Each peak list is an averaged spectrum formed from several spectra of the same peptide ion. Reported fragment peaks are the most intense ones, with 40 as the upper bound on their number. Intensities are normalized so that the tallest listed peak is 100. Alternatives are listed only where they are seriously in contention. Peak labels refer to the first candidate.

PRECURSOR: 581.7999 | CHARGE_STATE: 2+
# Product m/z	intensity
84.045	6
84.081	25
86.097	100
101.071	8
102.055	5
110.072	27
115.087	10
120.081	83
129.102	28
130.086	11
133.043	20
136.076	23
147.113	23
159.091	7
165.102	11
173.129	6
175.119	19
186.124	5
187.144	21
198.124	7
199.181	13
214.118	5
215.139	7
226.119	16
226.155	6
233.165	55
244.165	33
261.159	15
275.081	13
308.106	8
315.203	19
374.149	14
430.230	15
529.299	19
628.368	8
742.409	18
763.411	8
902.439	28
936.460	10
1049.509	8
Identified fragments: 84.081 [K-NH3 immonium], 86.097 [L/I immonium], 120.081 [F immonium], 129.102 [y1-H2O], 130.086 [y1-NH3], 133.043 [C(cam) immonium], 147.113 [y1], 186.124 [NV-CO internal], 214.118 [NV internal], 226.155 [y2-H2O], 233.165 [a2], 244.165 [y2], 261.159 [b2], 275.081 [C[+57.0215]N internal], 308.106 [FC[+57.0215] internal], 315.203 [y3], 374.149 [C[+57.0215]NV internal], 430.230 [y4], 529.299 [y5], 628.368 [y6], 742.409 [y7], 902.439 [y8], 1049.509 [y9]
Plausible peptides:
1. IFC[+57.0215]NVVDAPK (99%)
Theoretical neutral mass: 1161.5852 Da | Bond coverage: 9 of 9 | Protein match: Siroheme synthase (cysG, P0AEA8) | Order not shown by the fragments: none

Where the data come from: Organism(s): Escherichia coli. The experiment used HCD for fragmentation.